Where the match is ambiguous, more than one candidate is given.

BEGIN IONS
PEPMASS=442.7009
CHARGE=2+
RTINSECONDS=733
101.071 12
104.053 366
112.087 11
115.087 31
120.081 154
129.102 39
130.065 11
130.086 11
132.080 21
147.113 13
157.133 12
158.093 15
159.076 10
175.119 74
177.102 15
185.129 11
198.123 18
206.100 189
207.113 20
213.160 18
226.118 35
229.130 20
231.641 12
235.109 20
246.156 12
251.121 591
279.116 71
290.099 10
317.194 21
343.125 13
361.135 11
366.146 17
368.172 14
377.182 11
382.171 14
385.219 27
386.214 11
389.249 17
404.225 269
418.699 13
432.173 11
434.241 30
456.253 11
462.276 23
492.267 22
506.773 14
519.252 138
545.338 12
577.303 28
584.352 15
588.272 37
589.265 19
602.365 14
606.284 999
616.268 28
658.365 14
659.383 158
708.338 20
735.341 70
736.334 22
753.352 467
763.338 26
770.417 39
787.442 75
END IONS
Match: MFSDSAAR
Certainty: firm, 99%
Competing matches: none
Monoisotopic mass: 883.3858 Da
Intensity explained: 76%
Bonds covered: 7 of 7
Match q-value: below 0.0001
Neutral mass: 883.387 Da
Stretches of unproven order: none
Ion assignments:
- 175.119: y1
- 246.156: y2
- 317.194: y3
- 404.225: y4
- 519.252: y5
- 606.284: y6
- 753.352: y7
- 377.182: y7^2+
- 279.116: b2
- 366.146: b3
- 158.093: y1-NH3
- 229.130: y2-NH3
- 386.214: y4-H2O
- 588.272: y6-H2O
- 735.341: y7-H2O
- 368.172: y7-H2O^2+
- 251.121: a2
- 159.076: int. SA
- 207.113: int. FS-CO
- 235.109: int. FS
- 290.099: int. SDS
- 361.135: int. SDSA
- 104.053: immonium M
- 112.087: immonium R-NH3
- 120.081: immonium F

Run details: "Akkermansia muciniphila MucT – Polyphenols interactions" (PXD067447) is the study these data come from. Organism: Akkermansia muciniphila ATCC BAA-835. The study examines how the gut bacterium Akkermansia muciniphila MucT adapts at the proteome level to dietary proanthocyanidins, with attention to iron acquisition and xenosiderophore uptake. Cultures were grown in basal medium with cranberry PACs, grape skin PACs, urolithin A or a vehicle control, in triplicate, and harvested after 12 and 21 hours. Recorded for this sample: strain: MucT (ATCC BAA-835); material: cells; medium: basal medium; treatment: vehicle control; time: 12 h. Proteins were cut into peptides with trypsin. Fragment spectra were generated by HCD and measured on Orbitrap Exploris 480.